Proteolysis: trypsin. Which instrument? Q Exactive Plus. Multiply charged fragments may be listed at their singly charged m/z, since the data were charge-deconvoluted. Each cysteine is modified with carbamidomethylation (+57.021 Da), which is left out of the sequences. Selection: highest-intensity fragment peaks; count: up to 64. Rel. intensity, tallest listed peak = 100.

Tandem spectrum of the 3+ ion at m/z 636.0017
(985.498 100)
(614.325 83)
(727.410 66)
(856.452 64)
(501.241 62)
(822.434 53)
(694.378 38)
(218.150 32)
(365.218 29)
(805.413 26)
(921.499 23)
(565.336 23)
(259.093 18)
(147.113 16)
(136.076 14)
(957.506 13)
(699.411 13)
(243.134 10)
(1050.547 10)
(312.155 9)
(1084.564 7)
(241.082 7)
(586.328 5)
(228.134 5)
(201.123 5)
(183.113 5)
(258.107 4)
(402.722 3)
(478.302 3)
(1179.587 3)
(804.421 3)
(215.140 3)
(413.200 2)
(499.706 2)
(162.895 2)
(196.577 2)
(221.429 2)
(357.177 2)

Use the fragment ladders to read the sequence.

Precursor m/z = 636.0017, charge = 3+, neutral mass = 1904.983 Da.

y series from the C-terminal end, starting value H2O + H+ (19.018):
y1 147.113: +128.095 = K
y2 218.150: +71.037 = A
y3 365.218: +147.068 = F
y4 478.302: +113.084 = L/I
y5 565.336: +87.034 = S
y6 694.378: +129.042 = E
y7 822.434: +128.056 = Q
y8 921.499: +99.065 = V
y9 1050.547: +129.048 = E
y10 1179.587: +129.040 = E
Final y -> MH+: 726.40 = unidentified residues

The b ions, taken from the N-terminus, build up from a proton (1.007):
b ion 501.241: +500.234 = unidentified residues
b ion 614.325: +113.084 = L/I
b ion 727.410: +113.085 = L/I
b ion 856.452: +129.042 = E
b ion 985.498: +129.046 = E
b ion 1084.564: +99.066 = V

The steps fix {500.234}LLEEVQESLFAK, where a mass stands for residues that they leave open. L stands for leucine or isoleucine, which have the same mass.

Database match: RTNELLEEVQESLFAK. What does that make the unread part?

The gap of 500.234 is RTNE, calculated 500.234.
Total: 1904.984 Da calculated, 1904.983 Da from the precursor.

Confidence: 99%
Fragment matches: y1 147.113, y2 218.150, y3 365.218, y3^2 183.113, y4 478.302, y5 565.336, y6 694.378, y7 822.434, y8 921.499, y9 1050.547, y10 1179.587, b4 501.241, b5 614.325, b6 727.410, b7 856.452, b8 985.498, b9 1084.564, y2-NH3 201.123, y7-H2O 804.421, y7-NH3 805.413, a5 586.328, a6 699.411, a8 957.506, EL-CO internal 215.140, VQ internal 228.134, EE-H2O internal 241.082, EL internal 243.134, QE internal 258.107, EE internal 259.093, NEL internal 357.177